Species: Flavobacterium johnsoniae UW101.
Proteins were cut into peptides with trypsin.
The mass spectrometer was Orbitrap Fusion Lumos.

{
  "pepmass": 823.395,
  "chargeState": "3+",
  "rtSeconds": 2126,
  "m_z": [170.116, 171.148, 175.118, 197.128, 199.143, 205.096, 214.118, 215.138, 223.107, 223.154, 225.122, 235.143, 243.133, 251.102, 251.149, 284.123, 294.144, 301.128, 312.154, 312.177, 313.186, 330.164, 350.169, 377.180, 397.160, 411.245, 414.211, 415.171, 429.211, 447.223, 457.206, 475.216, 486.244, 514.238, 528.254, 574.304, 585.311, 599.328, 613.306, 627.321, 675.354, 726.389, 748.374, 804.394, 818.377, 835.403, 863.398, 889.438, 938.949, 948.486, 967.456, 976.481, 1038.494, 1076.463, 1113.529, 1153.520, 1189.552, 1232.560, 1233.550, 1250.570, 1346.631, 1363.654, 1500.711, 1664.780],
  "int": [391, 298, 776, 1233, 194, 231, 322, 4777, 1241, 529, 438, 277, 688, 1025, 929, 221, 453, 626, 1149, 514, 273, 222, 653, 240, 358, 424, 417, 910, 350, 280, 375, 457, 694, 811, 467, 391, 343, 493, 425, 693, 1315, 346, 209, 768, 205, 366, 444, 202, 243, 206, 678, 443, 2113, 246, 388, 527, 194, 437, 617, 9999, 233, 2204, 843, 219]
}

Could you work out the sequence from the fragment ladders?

A neutral mass of 2467.163 Da follows from the precursor at m/z 823.395 with charge 3+.

From the C-terminus, the y series, with water plus one proton (19.018) as its origin:
y1 175.118: +156.100 = R
y2 312.177: +137.059 = H
y3 411.245: +99.068 = V
y4 574.304: +163.059 = Y
y5 675.354: +101.050 = T
y6 804.394: +129.040 = E
y7 967.456: +163.062 = Y
y8 1038.494: +71.038 = A
y9 1153.520: +115.026 = D
y10 1250.570: +97.050 = P
y11 1363.654: +113.084 = L/I
y12 1500.711: +137.057 = H
MH+ - last y ion: 967.46 = residues left unassigned

The b ions, taken from the N-terminus, build up from a proton (1.007):
b2 243.133: +242.126 = a gap that may be E + L/I, or K + N (this step gives no order)
b3 330.164: +87.031 = S
b(n) 1664.780: +1334.616 = residues left unassigned

Given the precursor mass, the b ion at 330.164 and the y ion at 1500.711 break bonds that are 638.30 apart: residues left unassigned

Putting the steps together: [gap 242.126]S[gap 638.30]HLPDAYETYVHR. This is not a full sequence. Any L could be I.

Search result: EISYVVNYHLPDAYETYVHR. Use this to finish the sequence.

EI accounts for the 242.126 gap (calc. 242.127).
YVVNY accounts for the 638.30 gap (calc. 638.306).
The peptide's calculated mass is 2467.181 Da.

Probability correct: 0.99
Assignments: 1250.570: y10 | 215.138: a2 | 1363.654: y11 | 1038.494: y8 | 675.354: y5 | 223.107: int. SY-CO | 312.154: b3-H2O | 251.102: int. SY | 251.149: int. HL | 415.171: int. NYH | 1500.711: y12 | 514.238: int. VNYH | 175.118: y1 | 804.394: y6 | 243.133: b2 | 967.456: y7 | 350.169: int. SYV | 301.128: int. YH | 1233.550: y10-NH3 | 223.154: int. HL-CO | 1153.520: y9 | 312.177: y2 | 528.254: int. NYHL | 475.216: b4-H2O | 225.122: b2-H2O | 1232.560: y10-H2O | 411.245: y3 | 414.211: int. YHL | 574.304: y4 | 1113.529: y18²⁺ | 214.118: int. VN | 171.148: int. VV-CO | 313.186: int. VVN | 938.949: y15²⁺ | 377.180: int. VNY | 1346.631: y11-NH3 | 330.164: b3 | 284.123: int. PDA | 1664.780: b14 | 199.143: int. VV